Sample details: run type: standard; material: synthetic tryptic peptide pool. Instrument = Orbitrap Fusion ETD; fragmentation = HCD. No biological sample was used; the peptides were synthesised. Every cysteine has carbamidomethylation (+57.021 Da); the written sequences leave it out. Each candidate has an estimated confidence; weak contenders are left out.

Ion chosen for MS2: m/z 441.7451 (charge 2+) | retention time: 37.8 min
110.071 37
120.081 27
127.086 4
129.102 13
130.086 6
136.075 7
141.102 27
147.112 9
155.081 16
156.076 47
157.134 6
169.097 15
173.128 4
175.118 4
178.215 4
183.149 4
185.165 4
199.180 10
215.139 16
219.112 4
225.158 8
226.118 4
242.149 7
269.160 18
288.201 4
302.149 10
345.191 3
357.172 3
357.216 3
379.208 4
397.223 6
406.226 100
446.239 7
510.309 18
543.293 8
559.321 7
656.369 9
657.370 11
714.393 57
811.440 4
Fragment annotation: 156.076 -> y1; 269.160 -> y2; 397.223 -> y3; 657.370 -> y5; 714.393 -> y6; 811.440 -> y7; 406.226 -> y7++; 169.097 -> b2; 226.118 -> b3; 379.208 -> y3-H2O; 141.102 -> a2; 127.086 -> PG-CO internal; 155.081 -> PG internal; 242.149 -> LQ internal; 302.149 -> PGF internal; 446.239 -> GFLQ internal; 543.293 -> PGFLQ internal; 656.369 -> PGFLQL internal; 110.071 -> immonium H; 120.081 -> immonium F
Candidate sequences:
1) APGFLQLH [0.99]
Calculated mass: 881.4759 Da | Mass error: -0.3 ppm | Matched intensity: 75% | Bond coverage: 6 of 7 | Neutral mass: 881.476 Da | Cleavage: one end was not made by the enzyme